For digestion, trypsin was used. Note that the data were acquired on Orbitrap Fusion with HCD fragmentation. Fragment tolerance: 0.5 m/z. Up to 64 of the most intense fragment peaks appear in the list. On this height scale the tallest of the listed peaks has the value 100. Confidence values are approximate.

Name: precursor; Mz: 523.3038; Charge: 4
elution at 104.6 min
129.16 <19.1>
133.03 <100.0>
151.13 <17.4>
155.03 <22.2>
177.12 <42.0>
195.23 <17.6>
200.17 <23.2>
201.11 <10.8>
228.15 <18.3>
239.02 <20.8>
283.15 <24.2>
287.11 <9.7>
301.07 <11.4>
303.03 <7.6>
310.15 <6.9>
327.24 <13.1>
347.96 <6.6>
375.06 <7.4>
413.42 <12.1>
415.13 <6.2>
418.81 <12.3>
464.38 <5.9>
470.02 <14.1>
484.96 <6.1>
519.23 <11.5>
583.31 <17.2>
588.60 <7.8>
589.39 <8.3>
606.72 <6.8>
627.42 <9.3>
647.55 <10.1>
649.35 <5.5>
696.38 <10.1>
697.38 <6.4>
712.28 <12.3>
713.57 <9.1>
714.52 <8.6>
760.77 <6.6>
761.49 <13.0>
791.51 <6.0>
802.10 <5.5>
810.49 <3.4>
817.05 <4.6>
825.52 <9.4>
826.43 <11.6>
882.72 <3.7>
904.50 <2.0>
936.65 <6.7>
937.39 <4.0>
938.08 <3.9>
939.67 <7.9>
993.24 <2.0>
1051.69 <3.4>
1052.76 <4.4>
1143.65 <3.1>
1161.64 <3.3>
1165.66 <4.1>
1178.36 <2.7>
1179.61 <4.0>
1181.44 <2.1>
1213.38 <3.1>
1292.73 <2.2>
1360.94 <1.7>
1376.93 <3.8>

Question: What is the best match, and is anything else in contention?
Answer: {"NLVNEEVLKLLIELAHSR": "99%"}

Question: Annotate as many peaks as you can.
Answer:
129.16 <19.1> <?>
133.03 <100.0> <?>
151.13 <17.4> <?>
155.03 <22.2> <?>
177.12 <42.0> <?>
195.23 <17.6> <?>
200.17 <23.2> <a2 or y3++>
201.11 <10.8> <?>
228.15 <18.3> <b2>
239.02 <20.8> <?>
283.15 <24.2> <?>
287.11 <9.7> <?>
301.07 <11.4> <?>
303.03 <7.6> <?>
310.15 <6.9> <b3-NH3>
327.24 <13.1> <b3>
347.96 <6.6> <?>
375.06 <7.4> <?>
413.42 <12.1> <y7++>
415.13 <6.2> <?>
418.81 <12.3> <?>
464.38 <5.9> <?>
470.02 <14.1> <y8++ or y4>
484.96 <6.1> <?>
519.23 <11.5> <?>
583.31 <17.2> <y5>
588.60 <7.8> <?>
589.39 <8.3> <?>
606.72 <6.8> <?>
627.42 <9.3> <?>
647.55 <10.1> <?>
649.35 <5.5> <?>
696.38 <10.1> <y12++>
697.38 <6.4> <?>
712.28 <12.3> <y6>
713.57 <9.1> <?>
714.52 <8.6> <?>
760.77 <6.6> <?>
761.49 <13.0> <?>
791.51 <6.0> <?>
802.10 <5.5> <b14-H2O++>
810.49 <3.4> <?>
817.05 <4.6> <?>
825.52 <9.4> <y7 or y14++>
826.43 <11.6> <?>
882.72 <3.7> <y15++>
904.50 <2.0> <?>
936.65 <6.7> <?>
937.39 <4.0> <?>
938.08 <3.9> <?>
939.67 <7.9> <?>
993.24 <2.0> <?>
1051.69 <3.4> <y9>
1052.76 <4.4> <?>
1143.65 <3.1> <?>
1161.64 <3.3> <?>
1165.66 <4.1> <?>
1178.36 <2.7> <?>
1179.61 <4.0> <y10>
1181.44 <2.1> <?>
1213.38 <3.1> <?>
1292.73 <2.2> <y11>
1360.94 <1.7> <b12-H2O>
1376.93 <3.8> <?>

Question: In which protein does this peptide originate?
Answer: Glucose-6-phosphate isomerase (gpi.L, A0A1L8GL32), residues 57 to 74.

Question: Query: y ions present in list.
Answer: y5, y6, y7, y9, y10, y11, y12 and y15.

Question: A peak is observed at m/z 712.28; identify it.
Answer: m/z 712.28 represents y6, namely the last 6 residues (ELAHSR), charge 1+.

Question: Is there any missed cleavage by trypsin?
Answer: 1 skipped, after K9.